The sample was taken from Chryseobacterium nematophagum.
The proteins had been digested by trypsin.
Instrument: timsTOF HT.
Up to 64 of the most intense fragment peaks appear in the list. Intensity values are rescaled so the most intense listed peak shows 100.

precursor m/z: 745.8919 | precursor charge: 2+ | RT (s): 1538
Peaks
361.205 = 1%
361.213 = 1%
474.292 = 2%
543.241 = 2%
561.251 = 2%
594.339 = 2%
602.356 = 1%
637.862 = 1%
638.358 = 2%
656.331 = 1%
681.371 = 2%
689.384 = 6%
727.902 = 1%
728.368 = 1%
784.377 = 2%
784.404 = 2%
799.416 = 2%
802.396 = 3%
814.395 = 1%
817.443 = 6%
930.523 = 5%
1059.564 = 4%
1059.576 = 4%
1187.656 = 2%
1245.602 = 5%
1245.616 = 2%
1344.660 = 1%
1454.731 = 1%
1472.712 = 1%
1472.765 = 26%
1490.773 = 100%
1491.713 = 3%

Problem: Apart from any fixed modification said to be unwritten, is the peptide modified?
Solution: No.

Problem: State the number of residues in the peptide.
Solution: 13 residues long.

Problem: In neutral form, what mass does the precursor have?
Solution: 1489.769 Da, i.e. (m/z − 1.00728) × 2.

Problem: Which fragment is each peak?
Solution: [(361.205, "y3"), (474.292, "y4"), (543.241, "b5-H2O"), (561.251, "b5"), (594.339, "y10^2"), (602.356, "y5"), (637.862, "y11^2"), (638.358, "y11^2 13C"), (656.331, "b6-H2O"), (681.371, "y12^2"), (689.384, "y6"), (784.377, "b7-H2O"), (799.416, "y7-H2O"), (802.396, "b7"), (817.443, "y7"), (930.523, "y8"), (1059.564, "y9"), (1187.656, "y10"), (1245.602, "b11"), (1344.660, "b12"), (1490.773, "precursor")]

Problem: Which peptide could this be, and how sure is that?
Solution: ESSKELQSQLDVK, probability 99%

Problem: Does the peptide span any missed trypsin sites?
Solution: Missed cleavage count: 1; located after K4.

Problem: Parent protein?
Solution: Serine--tRNA ligase (D1631_04375, A0A3M7TEB9), residues 84 to 96; the same sequence is also encoded elsewhere (other genes: 1).

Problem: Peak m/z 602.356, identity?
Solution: You are looking at y5 at m/z 602.356, which corresponds to the last 5 residues (QLDVK), charge 1+.